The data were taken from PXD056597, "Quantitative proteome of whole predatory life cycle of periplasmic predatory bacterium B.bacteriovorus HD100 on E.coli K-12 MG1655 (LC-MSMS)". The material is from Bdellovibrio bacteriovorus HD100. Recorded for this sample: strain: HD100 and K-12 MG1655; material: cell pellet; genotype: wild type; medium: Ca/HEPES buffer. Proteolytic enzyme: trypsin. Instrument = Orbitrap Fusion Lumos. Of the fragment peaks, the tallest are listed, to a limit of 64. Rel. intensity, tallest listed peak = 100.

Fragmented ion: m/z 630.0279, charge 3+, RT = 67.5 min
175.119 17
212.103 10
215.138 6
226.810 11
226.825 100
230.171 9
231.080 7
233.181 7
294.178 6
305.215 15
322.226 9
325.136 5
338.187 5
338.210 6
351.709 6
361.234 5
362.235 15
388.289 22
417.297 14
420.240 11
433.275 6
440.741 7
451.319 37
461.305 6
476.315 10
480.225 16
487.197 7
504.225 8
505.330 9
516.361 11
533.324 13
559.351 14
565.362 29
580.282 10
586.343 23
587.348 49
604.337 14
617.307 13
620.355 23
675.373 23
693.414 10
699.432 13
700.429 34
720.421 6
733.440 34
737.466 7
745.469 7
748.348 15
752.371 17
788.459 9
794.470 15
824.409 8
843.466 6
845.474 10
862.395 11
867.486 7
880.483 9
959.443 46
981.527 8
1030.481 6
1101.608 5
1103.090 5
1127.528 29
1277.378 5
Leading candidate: [TMTpro]-VTDLM[Oxidation]TLTQNK[TMTpro]
Probability: 0.99
Other possibilities: none close
PTMs: a TMTpro tag on the N-terminus, oxidation on M5 and a TMTpro tag on K11; Molecular formula: C69[13C]14H144N16[15N]4O26S; Matched intensity: 20%; Cleavages seen: 9 of 10; Species: Bdellovibrio bacteriovorus; Precursor neutral mass: 1887.062 Da; Stretches of unproven order: V1-T2
Peak identities: 305.215 is tag ion | 451.319 is y1 | 505.330 is b2 | 565.362 is y2 | 620.355 is b3 | 693.414 is y3 | 733.440 is b4 | 794.470 is y4 | 880.483 is b5 | 981.527 is b6